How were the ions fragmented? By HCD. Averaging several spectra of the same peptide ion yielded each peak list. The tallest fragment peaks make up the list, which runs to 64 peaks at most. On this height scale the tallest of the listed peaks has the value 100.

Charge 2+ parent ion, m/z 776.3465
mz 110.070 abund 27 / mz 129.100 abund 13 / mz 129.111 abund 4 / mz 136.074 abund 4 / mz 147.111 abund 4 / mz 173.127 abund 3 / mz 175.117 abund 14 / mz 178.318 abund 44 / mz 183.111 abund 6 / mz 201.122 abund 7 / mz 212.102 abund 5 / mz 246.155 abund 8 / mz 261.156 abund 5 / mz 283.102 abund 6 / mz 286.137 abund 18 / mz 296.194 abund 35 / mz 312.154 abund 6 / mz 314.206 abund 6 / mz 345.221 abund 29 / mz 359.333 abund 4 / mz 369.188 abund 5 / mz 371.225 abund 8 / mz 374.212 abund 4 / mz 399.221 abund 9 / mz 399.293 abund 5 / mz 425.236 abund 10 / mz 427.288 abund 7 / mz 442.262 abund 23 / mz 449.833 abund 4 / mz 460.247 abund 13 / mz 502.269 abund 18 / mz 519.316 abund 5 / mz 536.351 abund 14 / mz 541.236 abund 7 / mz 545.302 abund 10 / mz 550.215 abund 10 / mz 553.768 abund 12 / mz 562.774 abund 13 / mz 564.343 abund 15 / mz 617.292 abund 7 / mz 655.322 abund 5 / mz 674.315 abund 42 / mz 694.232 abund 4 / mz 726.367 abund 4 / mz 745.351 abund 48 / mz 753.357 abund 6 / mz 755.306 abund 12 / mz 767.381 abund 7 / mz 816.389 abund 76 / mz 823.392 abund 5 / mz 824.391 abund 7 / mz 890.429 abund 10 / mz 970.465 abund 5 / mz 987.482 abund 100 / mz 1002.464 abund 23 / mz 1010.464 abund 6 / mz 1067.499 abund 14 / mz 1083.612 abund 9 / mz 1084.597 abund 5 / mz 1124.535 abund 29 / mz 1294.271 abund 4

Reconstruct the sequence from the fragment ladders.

The neutral mass calculated from the precursor m/z 776.3465 and charge 2+ is 1550.678 Da.

y series, C-terminal residue first, counted from water plus a proton (19.018):
y1 175.117: +156.099 = R
y2 246.155: +71.038 = A
y3 374.212: +128.057 = Q
y4 502.269: +128.057 = Q
y5 617.292: +115.023 = D
y6 674.315: +57.023 = G
y7 745.351: +71.036 = A
y8 816.389: +71.038 = A
y9 1002.464: +186.075 = W
How far from the last y ion to MH+? 549.22 = an unread stretch

b ladder as read from the N-terminus, with a proton (1.007) as the base:
b(n) 286.137: +285.130 = possibly E + R, or V + W
b(n) 399.221: +113.084 = L/I
b(n) 550.215: +150.994 = C(+47.98)

Sequence with mass gaps: (285.130 Da)LC[+47.9847]WAAGDQQAR. L stands for leucine or isoleucine, which have the same mass.

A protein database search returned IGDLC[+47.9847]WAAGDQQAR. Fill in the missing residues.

285.130 = IGD (calculated 285.132)
Its calculated mass is 1550.678 Da, and the precursor gives 1550.678.

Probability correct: 99%
Fragment assignments: 129.111 imm. R, 175.117 y_1, 246.155 y_2, 286.137 b_3, 371.225 a_4, 374.212 y_3, 399.221 b_4, 502.269 y_4, 550.215 b_5, 617.292 y_5, 674.315 y_6, 745.351 y_7, 816.389 y_8, 1002.464 y_9